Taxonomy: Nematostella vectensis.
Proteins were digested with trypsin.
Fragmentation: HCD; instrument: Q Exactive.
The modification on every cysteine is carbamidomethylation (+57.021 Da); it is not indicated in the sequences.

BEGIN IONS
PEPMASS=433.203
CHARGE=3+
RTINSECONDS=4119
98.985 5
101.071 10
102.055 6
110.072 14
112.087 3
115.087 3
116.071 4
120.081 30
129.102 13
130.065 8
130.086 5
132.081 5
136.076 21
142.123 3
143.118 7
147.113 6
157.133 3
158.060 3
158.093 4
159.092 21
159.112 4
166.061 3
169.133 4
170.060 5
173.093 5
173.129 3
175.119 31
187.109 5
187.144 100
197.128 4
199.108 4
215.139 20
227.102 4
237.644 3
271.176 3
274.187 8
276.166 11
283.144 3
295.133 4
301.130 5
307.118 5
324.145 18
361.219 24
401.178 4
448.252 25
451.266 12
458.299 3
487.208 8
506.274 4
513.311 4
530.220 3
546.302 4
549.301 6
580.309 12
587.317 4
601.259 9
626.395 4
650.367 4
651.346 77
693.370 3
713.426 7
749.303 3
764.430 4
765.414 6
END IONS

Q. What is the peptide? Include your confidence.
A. WHYFDTSSVR
ID confidence: very strong, 99%

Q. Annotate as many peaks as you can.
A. {"y1": 175.119, "imm(F)": 120.081, "y4": 448.252, "y3": 361.219, "imm(W)": 159.092, "imm(Y)": 136.076, "b2": 324.145, "imm(H)": 110.072, "b3": 487.208, "y2": 274.187, "y5": 549.301, "y1-NH3": 158.093, "imm(R-NH3)": 112.087, "b5": 749.303}
Probably mixed in: TLAEYLR [z=2] - b2 215.139, y3 451.266, y4 580.309, y5 651.346, y6 764.430